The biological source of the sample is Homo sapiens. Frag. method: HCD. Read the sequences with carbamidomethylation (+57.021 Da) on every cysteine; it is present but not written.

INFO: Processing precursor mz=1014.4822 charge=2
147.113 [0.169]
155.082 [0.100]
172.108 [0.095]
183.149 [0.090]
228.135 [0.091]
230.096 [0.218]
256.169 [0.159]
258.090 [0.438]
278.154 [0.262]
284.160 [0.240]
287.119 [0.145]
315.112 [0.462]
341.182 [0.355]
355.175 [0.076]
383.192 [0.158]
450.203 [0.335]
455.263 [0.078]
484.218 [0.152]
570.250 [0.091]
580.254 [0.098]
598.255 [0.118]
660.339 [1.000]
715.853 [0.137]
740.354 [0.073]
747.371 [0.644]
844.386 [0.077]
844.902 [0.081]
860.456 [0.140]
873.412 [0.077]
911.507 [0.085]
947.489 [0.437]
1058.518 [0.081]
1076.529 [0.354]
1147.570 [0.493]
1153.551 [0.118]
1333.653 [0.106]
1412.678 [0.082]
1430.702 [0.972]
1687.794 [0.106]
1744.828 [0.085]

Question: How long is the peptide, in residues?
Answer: A total of 19 residues.

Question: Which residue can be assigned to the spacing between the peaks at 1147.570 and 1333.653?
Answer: The residue matching the gap of 186.083 is tryptophan (W), residue mass 186.079.

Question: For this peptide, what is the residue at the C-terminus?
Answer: K, lysine.

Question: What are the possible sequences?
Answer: (ac)-AGLGPCPWAESLSPIGDMK (confidence 0.99)

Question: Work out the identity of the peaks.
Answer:
y1 147.113
internal GP 155.082
internal GLG 228.135
internal PC-CO 230.096
a3 256.169
internal PC 258.090
y2 278.154
b3 284.160
internal GPC 315.112
b4 341.182
internal PWA 355.175
internal PIGD 383.192
y4 450.203
internal PWAE 484.218
b6-H2O 580.254
y6 660.339
y13²⁺ 715.853
y7 747.371
y8 860.456
y9 947.489
y10-H2O 1058.518
y10 1076.529
y11 1147.570
y12 1333.653
y13-H2O 1412.678
y13 1430.702
y15 1687.794

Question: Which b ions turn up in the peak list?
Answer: b3 and b4.

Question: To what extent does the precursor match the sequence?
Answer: The m/z calculates to 1014.4819, so the error is +0.3 ppm.